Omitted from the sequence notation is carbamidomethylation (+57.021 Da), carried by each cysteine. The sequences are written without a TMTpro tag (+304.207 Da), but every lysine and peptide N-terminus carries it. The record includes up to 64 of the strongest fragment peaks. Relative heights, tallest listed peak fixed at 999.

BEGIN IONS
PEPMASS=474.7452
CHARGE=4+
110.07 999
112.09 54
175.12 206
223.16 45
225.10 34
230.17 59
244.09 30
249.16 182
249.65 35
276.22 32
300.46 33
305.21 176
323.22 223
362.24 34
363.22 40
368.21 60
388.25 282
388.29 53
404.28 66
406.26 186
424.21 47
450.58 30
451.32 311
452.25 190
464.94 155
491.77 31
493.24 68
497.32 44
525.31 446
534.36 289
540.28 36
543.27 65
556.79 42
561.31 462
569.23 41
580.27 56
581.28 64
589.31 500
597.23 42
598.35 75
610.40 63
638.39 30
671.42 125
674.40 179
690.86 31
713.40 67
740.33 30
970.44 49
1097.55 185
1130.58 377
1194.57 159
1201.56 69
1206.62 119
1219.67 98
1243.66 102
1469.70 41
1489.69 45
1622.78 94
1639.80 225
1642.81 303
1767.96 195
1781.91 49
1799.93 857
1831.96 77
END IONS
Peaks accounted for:
451.32	y1 +K
598.35	y2 +M(ox)
368.21	y3^2 +H
1194.57	y7
452.25	b1 +M(ox)
589.31	b2 +H
581.28	b7^2
534.36	y2-64
671.42	y3-64
1130.58	y7-64
1243.66	y8-64
525.31	b2-64
638.39	b3-64
1097.55	b7-64
561.31	a2
674.40	a3
110.07	immonium H
305.21	cleaved tag
Candidate peptides:
1. M(ox)HISEQDHM(ox)K	99%
Modified residues: oxidation on M1 and oxidation on M9
Formula: C67[13C]14H132N18[15N]4O25S2
Theoretical neutral mass: 1894.9526 Da
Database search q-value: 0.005
Protein: Laminin subunit alpha-4 (LAMA4, A0A9F2R0Q6)
Protein positions: 720-729
Organism: Python bivittatus
Measured neutral mass: 1894.952 Da
Residues the ladder does not order: S4-D7

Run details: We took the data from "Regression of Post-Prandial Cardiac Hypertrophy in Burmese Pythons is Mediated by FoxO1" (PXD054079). Sample from Python bivittatus. Experimental condition: material: heart ventricle tissue; mixed: pooled feeding timepoints (TMT multiplex). Protease: trypsin. The instrument in this experiment was Q Exactive HF-X. Note that fragments of known charge are reported as if singly charged.